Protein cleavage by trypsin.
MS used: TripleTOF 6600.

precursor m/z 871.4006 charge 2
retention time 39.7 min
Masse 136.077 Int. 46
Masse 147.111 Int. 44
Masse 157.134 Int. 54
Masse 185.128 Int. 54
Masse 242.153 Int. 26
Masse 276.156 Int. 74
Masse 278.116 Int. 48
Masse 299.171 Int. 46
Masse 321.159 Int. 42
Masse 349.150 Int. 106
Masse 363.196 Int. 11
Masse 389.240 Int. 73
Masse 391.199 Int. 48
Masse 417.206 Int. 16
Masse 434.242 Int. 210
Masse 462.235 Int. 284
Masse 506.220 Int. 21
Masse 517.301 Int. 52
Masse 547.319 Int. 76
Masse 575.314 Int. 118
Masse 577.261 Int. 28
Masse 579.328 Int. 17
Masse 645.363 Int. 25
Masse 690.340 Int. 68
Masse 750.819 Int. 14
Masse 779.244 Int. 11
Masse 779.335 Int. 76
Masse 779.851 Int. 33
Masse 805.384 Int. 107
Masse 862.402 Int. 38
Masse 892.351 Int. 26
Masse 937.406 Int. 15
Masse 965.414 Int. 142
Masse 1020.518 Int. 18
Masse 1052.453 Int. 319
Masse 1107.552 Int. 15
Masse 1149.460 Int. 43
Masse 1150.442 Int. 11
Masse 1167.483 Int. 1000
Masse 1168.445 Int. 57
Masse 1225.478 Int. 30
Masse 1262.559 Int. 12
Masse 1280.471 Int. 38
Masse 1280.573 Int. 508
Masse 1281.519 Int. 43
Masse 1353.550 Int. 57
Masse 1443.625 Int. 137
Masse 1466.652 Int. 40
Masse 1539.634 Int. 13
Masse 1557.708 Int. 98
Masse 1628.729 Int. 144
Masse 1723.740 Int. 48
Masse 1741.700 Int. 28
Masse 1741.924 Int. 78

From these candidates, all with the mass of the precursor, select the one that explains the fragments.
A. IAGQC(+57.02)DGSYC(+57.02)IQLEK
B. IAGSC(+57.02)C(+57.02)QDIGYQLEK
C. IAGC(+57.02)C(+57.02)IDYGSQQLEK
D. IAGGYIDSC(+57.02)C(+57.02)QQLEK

Option D.

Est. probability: 0.99
Annotated peaks:
136.077 imm. Y
147.111 y1
157.134 a2
185.128 b2
242.153 b3
276.156 y2
278.116 int(GGY)
299.171 b4
349.150 int(AGGY)
389.240 y3
391.199 int(GGYI)
434.242 a5
462.235 b5
517.301 y4
575.314 b6
645.363 y5
690.340 b7
750.819 y12^2
779.335 y13^2
805.384 y6
862.402 precursor-H2O^2
937.406 b9
965.414 y7
1052.453 y8
1149.460 y9-H2O
1150.442 y9-NH3
1167.483 y9
1225.478 b11
1262.559 y10-H2O
1280.573 y10
1353.550 b12
1443.625 y11
1466.652 b13
1539.634 y13-H2O
1628.729 y14